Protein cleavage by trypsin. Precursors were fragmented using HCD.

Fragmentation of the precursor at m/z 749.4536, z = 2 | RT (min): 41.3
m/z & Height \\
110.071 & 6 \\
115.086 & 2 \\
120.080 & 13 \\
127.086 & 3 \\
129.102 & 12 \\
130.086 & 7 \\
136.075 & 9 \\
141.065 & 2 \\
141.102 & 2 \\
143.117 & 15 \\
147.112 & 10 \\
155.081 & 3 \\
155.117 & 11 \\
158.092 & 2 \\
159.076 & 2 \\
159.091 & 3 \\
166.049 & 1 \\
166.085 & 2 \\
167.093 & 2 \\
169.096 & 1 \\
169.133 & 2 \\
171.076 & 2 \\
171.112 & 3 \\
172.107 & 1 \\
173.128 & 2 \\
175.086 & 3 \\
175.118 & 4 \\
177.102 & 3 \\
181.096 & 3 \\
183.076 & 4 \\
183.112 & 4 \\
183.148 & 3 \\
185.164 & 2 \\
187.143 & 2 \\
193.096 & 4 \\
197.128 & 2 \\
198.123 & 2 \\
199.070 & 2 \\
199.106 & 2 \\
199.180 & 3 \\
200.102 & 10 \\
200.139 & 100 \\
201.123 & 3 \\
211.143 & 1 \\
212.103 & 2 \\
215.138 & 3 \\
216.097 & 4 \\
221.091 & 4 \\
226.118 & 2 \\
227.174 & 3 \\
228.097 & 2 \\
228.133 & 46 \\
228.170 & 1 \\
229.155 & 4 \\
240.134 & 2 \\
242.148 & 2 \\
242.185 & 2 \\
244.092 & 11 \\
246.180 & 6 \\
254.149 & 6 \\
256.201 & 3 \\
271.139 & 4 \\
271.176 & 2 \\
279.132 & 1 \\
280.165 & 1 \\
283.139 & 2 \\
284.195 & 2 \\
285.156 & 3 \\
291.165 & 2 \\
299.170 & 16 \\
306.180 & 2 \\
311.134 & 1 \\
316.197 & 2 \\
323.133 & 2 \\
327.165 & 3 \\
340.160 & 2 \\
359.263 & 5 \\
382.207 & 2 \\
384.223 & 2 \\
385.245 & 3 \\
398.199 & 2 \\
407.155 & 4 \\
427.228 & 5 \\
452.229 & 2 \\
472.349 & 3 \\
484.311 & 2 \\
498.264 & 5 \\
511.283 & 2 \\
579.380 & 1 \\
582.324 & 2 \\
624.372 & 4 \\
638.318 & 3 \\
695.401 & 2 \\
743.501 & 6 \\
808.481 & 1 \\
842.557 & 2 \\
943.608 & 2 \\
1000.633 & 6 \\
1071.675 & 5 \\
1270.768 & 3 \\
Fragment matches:
147.112 y1+
246.180 y2+
359.263 y3+
472.349 y4+
743.501 y7+
842.557 y8+
943.608 y9+
1000.633 y10+
1071.675 y11+
1270.768 y13+
228.133 b2+
299.170 b3+
427.228 b4+
498.264 b5+
129.102 y1-H2O+
130.086 y1-NH3+
228.170 y2-H2O+
229.155 y2-NH3+
638.318 b7-H2O+
200.139 a2+
271.176 a3+
141.065 int(GT-H2O)
143.117 int(VA-CO)
159.076 int(GT)
171.112 int(VA)
172.107 int(AQ-CO)
173.128 int(TV-CO)
183.112 int(TV-H2O)
187.143 int(TL-CO)
197.128 int(TL-H2O)
199.180 int(LL-CO)
200.102 int(AQ)
201.123 int(TV)
215.138 int(TL)
227.174 int(LL)
271.139 int(AQA)
385.245 int(GTLL)
Peptide candidates:
#1 (cam)-AVAQAGTVGTLLIVK, 75%
Precursor neutral mass: 1496.893 Da